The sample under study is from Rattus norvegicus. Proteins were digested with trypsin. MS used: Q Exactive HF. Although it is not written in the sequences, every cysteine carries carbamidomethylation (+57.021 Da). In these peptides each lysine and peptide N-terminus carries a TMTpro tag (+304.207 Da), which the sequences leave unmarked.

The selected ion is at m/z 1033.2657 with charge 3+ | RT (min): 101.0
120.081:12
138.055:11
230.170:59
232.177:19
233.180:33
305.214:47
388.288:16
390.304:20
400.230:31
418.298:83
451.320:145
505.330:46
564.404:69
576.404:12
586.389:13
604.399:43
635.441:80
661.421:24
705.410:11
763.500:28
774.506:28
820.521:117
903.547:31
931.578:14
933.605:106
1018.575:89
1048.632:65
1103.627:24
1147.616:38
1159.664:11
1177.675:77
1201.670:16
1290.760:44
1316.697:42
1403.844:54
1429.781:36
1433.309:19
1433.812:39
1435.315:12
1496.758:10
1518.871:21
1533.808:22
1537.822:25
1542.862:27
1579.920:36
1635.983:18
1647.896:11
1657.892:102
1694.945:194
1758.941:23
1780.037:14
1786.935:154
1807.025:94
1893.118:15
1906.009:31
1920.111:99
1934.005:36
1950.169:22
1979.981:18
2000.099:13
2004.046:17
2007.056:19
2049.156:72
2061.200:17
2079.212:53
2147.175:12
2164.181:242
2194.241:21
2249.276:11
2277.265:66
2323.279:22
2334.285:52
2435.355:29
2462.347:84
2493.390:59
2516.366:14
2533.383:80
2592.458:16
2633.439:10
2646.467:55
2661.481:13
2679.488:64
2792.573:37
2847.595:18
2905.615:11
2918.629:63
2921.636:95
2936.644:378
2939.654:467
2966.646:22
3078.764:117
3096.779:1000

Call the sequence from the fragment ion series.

Given a precursor m/z of 1033.2657 and a charge of 3+, the neutral mass equals 3096.775 Da.

In the y series, reading runs from the C-terminus and begins at water plus a proton (19.018):
y1 451.320: +432.302 = K(+304.21)
y2 564.404: +113.084 = L/I
y3 635.441: +71.037 = A
y4 763.500: +128.059 = Q
y5 820.521: +57.021 = G
y6 933.605: +113.084 = L/I
y7 1048.632: +115.027 = D
y8 1177.675: +129.043 = E
y9 1290.760: +113.085 = L/I
y10 1403.844: +113.084 = L/I
y11 1518.871: +115.027 = D
MH+ exceeds the last y ion by 1578.91, corresponding to a gap, not read here

With a proton (1.007) as the starting point, the b ladder from the N-terminus reads:
b1 418.298: +417.291 = L/I with the terminal +304.21
b2 505.330: +87.032 = S
b3 604.399: +99.069 = V
b4 661.421: +57.022 = G
b5 774.506: +113.085 = L/I
b6 903.547: +129.041 = E
b7 1018.575: +115.028 = D
b8 1147.616: +129.041 = E
b9 1579.920: +432.304 = K(+304.21)
b10 1694.945: +115.025 = D

The peptide matched here is LSVGLEDEKDLLEDLGQALK; its mass is calculated as 3096.774 Da. The masses do not tell L from I, so that choice is not read from the ladders.

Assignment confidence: very high, 99%
Matched peaks: 451.32 y1, 564.40 y2, 635.44 y3, 763.50 y4, 820.52 y5, 933.61 y6, 1048.63 y7, 1177.68 y8, 1290.76 y9, 1403.84 y10, 1518.87 y11, 418.30 b1, 505.33 b2, 604.40 b3, 661.42 b4, 774.51 b5, 903.55 b6, 1018.58 b7, 1147.62 b8, 1579.92 b9, 1694.95 b10, 1159.66 y8-H2O, 586.39 b3-H2O, 2147.18 b14-H2O, 2516.37 b18-H2O, 390.30 a1, 576.40 a3, 305.21 intact tag